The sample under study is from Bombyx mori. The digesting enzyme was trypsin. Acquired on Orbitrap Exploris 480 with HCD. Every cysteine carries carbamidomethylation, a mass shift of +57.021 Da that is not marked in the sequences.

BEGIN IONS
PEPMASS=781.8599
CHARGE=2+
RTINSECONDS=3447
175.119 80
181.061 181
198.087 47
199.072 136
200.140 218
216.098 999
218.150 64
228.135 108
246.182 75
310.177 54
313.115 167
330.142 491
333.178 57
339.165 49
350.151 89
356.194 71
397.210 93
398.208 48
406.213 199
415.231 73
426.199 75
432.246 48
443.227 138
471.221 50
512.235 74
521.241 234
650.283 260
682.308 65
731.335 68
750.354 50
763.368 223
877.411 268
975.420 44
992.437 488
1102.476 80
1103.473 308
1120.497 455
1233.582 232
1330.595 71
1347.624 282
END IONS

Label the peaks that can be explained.
246.182 (y2 +VK); 406.213 (y3 +C); 521.241 (y4 +D); 650.283 (y5 +E); 763.368 (y6 +L); 877.411 (y7 +N); 992.437 (y8 +D); 1120.497 (y9 +Q); 1233.582 (y10 +L); 1347.624 (y11 +N); 216.098 (b2 +SQ); 330.142 (b3 +N); 443.227 (b4 +L); 975.420 (y8-NH3); 1103.473 (y9-NH3); 1330.595 (y11-NH3); 198.087 (b2-H2O); 199.072 (b2-NH3); 313.115 (b3-NH3); 426.199 (b4-NH3); 415.231 (a4); 200.140 (int. NL-CO); 228.135 (int. NL); 356.194 (int. QNL); 471.221 (int. NLQD)

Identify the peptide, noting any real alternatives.
SQNLQDNLEDCVK - 0.99

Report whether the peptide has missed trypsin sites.
No missed sites.

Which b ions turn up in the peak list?
b2, b3 and b4.

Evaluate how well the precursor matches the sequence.
The m/z should be 781.8594 in theory, so the error is +0.6 ppm.

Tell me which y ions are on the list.
y2, y3, y4, y5, y6, y7, y8, y9, y10 and y11.